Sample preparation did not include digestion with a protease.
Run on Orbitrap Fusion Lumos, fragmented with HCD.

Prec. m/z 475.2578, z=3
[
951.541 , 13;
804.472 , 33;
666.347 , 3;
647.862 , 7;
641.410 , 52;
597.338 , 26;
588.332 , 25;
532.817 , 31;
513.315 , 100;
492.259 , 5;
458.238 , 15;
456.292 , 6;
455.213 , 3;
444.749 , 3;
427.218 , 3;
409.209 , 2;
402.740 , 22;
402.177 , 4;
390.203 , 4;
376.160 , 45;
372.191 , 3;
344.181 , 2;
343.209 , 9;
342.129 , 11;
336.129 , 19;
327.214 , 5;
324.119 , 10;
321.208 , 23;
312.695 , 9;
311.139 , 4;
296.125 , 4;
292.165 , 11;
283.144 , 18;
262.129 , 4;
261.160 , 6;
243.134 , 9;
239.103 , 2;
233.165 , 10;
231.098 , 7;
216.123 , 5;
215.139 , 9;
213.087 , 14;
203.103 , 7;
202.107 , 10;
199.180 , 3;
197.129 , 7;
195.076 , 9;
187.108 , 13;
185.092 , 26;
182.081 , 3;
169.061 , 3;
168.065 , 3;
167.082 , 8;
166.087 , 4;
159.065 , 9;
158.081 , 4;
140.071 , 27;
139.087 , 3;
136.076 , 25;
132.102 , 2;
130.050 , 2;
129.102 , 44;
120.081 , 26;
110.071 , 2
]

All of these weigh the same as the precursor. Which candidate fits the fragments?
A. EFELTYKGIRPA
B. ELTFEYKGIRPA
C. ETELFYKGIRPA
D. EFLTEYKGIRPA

ETELFYKGIRPA, labeled C.

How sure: firm, 99%
Ions assigned: imm(F) = 120.08, imm(Y) = 136.08, y2 = 187.11, a2 = 203.10, b2-H2O = 213.09, int(EL-CO) = 215.14, b2 = 231.10, int(LF-CO) = 233.17, int(EL) = 243.13, int(LF) = 261.16, int(FY-CO) = 283.14, int(YK) = 292.17, int(FY) = 311.14, y6-NH3^2 = 312.70, y6^2 = 321.21, int(GIR) = 327.21, b3-H2O = 342.13, y3 = 343.21, int(TEL) = 344.18, int(ELF-H2O) = 372.19, int(ELF) = 390.20, y7^2 = 402.74, b4-H2O = 455.21, y4 = 456.29, y5 = 513.32, y9^2 = 532.82, y10-H2O^2 = 588.33, y10^2 = 597.34, y6 = 641.41, y11^2 = 647.86, y7 = 804.47, y8 = 951.54